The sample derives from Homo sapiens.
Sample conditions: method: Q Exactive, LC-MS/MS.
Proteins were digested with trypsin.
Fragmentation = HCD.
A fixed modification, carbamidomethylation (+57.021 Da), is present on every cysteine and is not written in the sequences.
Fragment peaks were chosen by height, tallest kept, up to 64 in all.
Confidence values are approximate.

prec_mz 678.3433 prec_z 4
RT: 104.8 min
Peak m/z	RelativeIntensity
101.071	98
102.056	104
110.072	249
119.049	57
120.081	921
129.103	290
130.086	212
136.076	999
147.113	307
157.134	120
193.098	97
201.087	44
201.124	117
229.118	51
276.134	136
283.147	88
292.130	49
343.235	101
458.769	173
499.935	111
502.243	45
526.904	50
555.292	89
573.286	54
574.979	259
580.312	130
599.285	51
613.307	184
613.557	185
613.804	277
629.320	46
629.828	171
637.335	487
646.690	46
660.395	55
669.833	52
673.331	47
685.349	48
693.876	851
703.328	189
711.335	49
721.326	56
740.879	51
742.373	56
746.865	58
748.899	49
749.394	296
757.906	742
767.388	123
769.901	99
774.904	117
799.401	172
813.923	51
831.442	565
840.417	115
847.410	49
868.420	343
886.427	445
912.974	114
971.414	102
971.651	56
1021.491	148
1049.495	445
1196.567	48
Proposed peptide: IRIEDDGSYFQINQDGGTRRLEK, probability 99%
Calculated monoisotopic mass: 2709.3471 Da
Precursor mass error: -1.1 ppm
Cleavages seen: 10 of 22
Protein: Cytosolic iron-sulfur assembly component 3 (CIAO3, Q9H6Q4)
Residues: 41-63
Species: Homo sapiens
Stretches of unproven order: I1-D6, Q14-D15, G16-E22
Identified fragments:
147.113 → y1
458.769 → y8++
580.312 → y10++
637.335 → y11++
693.876 → y12++
757.906 → y13++
831.442 → y14++
912.974 → y15++
742.373 → b6
799.401 → b7
886.427 → b8
1049.495 → b9
1196.567 → b10
129.103 → y1-H2O
130.086 → y1-NH3
748.899 → y13-H2O++
749.394 → y13-NH3++
868.420 → b8-H2O
1021.491 → a9
276.134 → internal-FQ
101.071 → Q immonium
102.056 → E immonium
120.081 → F immonium
136.076 → Y immonium